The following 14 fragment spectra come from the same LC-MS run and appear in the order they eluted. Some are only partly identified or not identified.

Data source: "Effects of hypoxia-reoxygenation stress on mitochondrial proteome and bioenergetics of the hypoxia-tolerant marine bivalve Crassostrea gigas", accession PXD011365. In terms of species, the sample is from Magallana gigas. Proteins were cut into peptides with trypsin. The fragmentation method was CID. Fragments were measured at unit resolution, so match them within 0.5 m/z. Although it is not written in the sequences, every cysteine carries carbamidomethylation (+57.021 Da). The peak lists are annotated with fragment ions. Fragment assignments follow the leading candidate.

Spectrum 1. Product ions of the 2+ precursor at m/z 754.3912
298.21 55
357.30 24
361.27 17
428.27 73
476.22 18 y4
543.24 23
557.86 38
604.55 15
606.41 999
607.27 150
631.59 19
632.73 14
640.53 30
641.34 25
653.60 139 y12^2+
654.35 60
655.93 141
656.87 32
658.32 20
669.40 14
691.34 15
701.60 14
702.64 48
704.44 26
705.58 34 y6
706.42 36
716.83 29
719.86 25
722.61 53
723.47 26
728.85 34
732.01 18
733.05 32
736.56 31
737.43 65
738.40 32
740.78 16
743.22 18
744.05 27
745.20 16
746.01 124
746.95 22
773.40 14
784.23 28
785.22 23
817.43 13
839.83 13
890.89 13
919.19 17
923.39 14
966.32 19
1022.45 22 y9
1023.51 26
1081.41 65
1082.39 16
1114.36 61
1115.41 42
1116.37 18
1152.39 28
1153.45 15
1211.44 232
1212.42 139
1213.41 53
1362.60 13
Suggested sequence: TTPSVVAFTKDGER
Confidence: 0.80
Other contenders: none
Observed mass: 1506.768 Da

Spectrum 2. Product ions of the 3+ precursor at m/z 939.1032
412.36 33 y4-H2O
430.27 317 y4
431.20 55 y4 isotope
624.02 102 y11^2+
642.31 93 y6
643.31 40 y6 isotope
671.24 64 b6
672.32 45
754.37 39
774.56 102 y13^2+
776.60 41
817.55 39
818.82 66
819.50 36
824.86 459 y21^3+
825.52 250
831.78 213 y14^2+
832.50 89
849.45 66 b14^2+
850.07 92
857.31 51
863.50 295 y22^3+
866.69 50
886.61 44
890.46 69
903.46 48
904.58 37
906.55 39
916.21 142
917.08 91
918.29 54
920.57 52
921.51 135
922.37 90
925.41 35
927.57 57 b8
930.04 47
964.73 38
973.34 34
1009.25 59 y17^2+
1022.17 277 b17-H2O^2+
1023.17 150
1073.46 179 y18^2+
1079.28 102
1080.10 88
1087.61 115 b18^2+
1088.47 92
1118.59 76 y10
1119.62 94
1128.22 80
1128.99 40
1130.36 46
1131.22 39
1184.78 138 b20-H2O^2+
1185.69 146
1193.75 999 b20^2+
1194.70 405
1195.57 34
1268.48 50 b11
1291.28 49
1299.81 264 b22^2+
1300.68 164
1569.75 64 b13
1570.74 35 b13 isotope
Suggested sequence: IDDPDDKKPEDWDKPEHIPDPDAK
Confidence: 0.90
Other contenders: none
Modifications: none
Mass error: -3.8 ppm
Cleavages seen: 12 of 23
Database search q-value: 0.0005
Observed mass: 2814.288 Da

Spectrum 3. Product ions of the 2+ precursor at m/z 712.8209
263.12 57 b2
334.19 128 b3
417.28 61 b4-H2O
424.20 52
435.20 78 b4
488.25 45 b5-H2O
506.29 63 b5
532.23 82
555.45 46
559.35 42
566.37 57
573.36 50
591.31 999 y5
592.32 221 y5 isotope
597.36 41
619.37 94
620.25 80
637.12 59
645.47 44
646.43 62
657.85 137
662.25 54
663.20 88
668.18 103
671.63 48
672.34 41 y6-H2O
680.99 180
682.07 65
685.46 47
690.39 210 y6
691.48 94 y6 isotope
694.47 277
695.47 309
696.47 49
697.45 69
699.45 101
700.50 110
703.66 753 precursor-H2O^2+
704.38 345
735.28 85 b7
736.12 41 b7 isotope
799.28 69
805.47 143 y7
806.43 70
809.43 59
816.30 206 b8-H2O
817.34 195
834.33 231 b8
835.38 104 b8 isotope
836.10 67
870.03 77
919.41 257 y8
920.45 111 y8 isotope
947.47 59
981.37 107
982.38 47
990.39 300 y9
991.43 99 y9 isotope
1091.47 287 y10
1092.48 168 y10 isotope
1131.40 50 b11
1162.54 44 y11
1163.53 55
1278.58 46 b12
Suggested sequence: M[Oxidation]DATANDVPEAFK
Confidence: 0.99
Other contenders: none
Modifications: oxidation on M1
Mass error: -1.2 ppm
Cleavages seen: 9 of 12
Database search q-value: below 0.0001
Observed mass: 1423.627 Da

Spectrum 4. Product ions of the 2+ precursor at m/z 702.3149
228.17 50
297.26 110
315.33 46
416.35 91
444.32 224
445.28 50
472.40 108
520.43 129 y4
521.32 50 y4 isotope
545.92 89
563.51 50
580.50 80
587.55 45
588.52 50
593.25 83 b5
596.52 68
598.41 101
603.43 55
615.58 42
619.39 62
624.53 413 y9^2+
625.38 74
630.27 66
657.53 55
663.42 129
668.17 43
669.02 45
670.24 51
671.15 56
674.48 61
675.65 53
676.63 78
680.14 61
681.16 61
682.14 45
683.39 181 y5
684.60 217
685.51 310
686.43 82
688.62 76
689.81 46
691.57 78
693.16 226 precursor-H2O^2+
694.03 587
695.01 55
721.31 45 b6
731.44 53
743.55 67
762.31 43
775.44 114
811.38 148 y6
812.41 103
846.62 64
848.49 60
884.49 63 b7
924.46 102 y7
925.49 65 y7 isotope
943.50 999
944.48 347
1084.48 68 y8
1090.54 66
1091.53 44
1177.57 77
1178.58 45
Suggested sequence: GVYCLQYDETR
Confidence: 0.99
Other contenders: none
Modifications: only the fixed ones
Mass error: -2.5 ppm
Cleavages seen: 6 of 10
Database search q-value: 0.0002
Observed mass: 1402.615 Da

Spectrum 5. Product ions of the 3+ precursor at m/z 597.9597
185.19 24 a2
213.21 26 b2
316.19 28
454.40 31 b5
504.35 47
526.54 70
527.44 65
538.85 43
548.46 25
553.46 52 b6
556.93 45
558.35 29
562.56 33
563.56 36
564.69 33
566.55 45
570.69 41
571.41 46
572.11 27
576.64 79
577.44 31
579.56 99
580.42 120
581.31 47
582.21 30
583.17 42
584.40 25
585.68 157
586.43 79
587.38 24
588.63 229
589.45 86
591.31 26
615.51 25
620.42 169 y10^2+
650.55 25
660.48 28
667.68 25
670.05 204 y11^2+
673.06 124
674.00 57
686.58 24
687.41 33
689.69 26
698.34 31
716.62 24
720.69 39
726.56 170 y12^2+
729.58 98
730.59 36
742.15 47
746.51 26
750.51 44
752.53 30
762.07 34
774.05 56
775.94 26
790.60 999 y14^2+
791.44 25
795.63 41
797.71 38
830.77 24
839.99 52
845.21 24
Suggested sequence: LVGALVYYDGQHDDAR
Confidence: 0.99
Other contenders: none
Modifications: none
Mass error: -0.8 ppm
Cleavages seen: 4 of 15
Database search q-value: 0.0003
Observed mass: 1790.857 Da

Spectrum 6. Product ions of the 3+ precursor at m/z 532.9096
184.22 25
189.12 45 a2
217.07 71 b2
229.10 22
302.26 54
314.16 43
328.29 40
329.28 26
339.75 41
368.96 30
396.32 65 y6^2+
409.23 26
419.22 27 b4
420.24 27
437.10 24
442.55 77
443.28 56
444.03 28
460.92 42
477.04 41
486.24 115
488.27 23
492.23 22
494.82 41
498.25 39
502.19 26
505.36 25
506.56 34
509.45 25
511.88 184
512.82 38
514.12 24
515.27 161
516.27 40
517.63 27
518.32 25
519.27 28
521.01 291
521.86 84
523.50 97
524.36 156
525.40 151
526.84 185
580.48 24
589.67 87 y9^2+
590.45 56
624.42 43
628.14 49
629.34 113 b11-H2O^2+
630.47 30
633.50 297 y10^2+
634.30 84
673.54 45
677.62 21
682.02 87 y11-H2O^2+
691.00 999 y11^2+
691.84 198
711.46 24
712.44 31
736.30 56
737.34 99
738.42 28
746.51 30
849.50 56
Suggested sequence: DTDSEEEIREAFR
Confidence: 0.95
Other contenders: none
Modifications: none
Mass error: +0.4 ppm
Cleavages seen: 4 of 12
Observed mass: 1595.707 Da

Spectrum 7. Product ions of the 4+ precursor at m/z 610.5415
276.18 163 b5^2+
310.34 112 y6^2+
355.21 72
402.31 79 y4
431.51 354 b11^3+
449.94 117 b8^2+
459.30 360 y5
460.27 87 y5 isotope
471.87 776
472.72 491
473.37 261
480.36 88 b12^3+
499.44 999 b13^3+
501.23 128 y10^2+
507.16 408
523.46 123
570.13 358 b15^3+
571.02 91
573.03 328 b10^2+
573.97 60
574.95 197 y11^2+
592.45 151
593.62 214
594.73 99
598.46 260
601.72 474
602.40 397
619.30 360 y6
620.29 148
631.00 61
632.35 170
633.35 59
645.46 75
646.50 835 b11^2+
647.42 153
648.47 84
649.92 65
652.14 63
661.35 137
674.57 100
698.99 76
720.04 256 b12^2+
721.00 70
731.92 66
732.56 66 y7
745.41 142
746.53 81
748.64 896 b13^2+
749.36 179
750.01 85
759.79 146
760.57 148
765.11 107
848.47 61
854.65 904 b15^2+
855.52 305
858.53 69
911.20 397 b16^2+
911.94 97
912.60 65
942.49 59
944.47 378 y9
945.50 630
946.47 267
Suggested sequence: KLHGDSPYFVM[Oxidation]FGPDICGPGTK
Confidence: 0.99
Other contenders: none
Modifications: oxidation on M11
Mass error: -1.2 ppm
Cleavages seen: 10 of 21
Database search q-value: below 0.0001
Observed mass: 2438.137 Da

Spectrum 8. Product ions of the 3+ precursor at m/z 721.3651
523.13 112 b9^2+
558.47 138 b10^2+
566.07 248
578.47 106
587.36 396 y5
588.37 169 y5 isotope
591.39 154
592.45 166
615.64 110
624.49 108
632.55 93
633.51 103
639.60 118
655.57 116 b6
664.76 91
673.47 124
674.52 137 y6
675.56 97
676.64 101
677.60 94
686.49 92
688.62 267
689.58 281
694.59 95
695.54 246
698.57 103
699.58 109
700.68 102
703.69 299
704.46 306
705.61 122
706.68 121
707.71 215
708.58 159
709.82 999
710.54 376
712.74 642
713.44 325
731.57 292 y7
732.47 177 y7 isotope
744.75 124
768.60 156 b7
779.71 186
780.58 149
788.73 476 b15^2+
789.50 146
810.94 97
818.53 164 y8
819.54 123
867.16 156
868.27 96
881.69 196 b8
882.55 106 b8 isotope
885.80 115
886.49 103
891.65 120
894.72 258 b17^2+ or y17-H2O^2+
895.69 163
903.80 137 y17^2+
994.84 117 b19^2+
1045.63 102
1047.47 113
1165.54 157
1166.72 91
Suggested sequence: DLKPSNILYADNSGSPDSLR
Confidence: 0.99
Other contenders: none
Modifications: none
Mass error: +3.9 ppm
Cleavages seen: 11 of 19
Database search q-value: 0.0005
Observed mass: 2161.073 Da

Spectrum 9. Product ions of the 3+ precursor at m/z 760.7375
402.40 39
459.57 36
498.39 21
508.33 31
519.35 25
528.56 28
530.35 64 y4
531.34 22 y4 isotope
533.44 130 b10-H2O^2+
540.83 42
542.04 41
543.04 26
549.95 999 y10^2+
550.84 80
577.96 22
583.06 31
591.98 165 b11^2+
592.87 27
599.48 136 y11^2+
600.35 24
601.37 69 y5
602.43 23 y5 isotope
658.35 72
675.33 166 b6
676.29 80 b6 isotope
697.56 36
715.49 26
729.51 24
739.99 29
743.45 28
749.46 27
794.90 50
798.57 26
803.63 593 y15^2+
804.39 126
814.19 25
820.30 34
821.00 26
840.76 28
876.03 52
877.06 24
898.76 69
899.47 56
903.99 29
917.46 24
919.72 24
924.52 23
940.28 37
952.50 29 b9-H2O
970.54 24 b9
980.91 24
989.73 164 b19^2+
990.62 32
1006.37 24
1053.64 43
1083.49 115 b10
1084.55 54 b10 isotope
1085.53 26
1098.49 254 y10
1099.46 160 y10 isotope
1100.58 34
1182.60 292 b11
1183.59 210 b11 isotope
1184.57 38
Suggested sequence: VGINYQPPTIVPGDDLAQVQR
Confidence: 0.90
Other contenders: none
Modifications: none
Mass error: -0.1 ppm
Cleavages seen: 7 of 20
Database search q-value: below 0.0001
Observed mass: 2279.191 Da

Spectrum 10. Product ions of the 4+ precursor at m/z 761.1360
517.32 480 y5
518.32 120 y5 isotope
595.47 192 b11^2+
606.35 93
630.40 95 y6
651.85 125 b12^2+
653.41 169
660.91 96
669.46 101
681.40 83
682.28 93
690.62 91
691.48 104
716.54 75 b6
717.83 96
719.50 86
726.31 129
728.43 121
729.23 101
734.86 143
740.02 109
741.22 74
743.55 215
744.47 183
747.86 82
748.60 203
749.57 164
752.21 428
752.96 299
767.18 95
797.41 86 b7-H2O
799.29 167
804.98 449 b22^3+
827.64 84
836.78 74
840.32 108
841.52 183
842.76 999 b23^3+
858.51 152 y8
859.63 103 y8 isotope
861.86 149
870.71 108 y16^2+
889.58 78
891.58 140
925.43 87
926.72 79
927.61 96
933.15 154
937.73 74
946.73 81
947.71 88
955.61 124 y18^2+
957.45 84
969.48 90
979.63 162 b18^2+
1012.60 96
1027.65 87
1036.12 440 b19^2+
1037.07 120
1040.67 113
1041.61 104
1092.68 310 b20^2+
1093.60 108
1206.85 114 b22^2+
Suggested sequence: DNHVLHVTDTGIGMTHNDLINNLGTIAR
Confidence: 0.99
Other contenders: none
Modifications: none
Mass error: +0.0 ppm
Cleavages seen: 9 of 27
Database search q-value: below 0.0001
Observed mass: 3040.515 Da

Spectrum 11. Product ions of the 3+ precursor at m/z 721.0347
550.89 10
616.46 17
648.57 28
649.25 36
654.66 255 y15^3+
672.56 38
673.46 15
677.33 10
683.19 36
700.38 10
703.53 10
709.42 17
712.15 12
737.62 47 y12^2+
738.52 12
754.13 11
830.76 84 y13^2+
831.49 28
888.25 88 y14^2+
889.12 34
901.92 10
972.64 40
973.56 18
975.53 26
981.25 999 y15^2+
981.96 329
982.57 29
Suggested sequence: TVWDWELMNSVKPIWTR
Confidence: 0.90
Other contenders: none
Modifications: none
Mass error: -0.2 ppm
Cleavages seen: 4 of 16
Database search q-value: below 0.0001
Observed mass: 2160.082 Da

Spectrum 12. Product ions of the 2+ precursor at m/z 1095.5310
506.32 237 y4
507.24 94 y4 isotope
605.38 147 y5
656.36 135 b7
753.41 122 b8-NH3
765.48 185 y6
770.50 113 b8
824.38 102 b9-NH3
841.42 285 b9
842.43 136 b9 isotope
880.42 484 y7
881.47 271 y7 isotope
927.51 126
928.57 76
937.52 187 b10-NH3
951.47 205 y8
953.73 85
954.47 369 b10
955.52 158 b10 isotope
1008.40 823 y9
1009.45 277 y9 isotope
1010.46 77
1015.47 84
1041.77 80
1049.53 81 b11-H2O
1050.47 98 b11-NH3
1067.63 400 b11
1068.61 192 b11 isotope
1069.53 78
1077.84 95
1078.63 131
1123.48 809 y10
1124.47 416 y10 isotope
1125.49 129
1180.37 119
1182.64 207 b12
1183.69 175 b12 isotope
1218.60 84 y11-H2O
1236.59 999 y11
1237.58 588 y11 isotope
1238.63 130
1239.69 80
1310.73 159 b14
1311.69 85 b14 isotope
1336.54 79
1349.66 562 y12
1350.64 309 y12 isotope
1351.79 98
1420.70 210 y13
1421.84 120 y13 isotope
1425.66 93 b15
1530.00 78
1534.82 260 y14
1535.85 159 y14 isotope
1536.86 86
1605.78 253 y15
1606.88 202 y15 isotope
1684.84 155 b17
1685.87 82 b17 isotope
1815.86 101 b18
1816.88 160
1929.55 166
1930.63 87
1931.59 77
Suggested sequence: AEVADVANAILDGADCVMLSR
Confidence: 0.99
Other contenders: none
Modifications: only the fixed ones
Mass error: +0.8 ppm
Cleavages seen: 13 of 20
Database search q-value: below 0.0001
Observed mass: 2189.047 Da

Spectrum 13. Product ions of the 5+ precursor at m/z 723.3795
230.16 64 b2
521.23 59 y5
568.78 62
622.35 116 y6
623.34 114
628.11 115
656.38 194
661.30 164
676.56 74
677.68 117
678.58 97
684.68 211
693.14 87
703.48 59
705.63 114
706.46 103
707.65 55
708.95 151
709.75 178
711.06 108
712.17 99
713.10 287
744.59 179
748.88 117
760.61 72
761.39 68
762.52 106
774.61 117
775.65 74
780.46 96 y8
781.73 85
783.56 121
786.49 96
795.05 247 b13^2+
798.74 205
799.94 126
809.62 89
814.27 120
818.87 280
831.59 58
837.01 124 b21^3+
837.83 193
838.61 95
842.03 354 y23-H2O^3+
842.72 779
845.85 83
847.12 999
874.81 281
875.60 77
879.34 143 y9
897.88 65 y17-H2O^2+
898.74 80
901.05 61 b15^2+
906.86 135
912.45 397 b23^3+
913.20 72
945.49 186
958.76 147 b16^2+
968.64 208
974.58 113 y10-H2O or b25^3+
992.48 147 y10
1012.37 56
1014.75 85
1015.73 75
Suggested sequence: TQIETELKEICKDVLDILDNHLIVSATTGESK
Confidence: 0.90
Other contenders: none
Modifications: only the fixed ones
Mass error: +0.2 ppm
Cleavages seen: 10 of 31
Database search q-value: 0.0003
Observed mass: 3611.861 Da

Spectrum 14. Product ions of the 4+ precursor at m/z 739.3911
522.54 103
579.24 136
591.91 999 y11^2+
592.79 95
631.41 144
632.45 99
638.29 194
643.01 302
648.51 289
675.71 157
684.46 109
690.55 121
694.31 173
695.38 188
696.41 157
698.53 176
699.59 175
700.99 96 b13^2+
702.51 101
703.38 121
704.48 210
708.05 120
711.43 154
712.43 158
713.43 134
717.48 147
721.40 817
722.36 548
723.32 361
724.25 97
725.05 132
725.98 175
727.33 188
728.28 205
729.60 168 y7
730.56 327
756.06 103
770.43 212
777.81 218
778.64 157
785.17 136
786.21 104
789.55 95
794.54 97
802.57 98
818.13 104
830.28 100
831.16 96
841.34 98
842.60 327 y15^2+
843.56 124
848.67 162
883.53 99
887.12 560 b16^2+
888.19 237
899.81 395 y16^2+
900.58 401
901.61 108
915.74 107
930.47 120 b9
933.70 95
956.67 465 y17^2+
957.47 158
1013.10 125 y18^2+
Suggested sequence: VFDLLTVAAIIDECVLCVHGGLSPDIK
Confidence: 0.99
Other contenders: none
Modifications: only the fixed ones
Mass error: +2.0 ppm
Cleavages seen: 7 of 26
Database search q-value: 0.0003
Observed mass: 2953.535 Da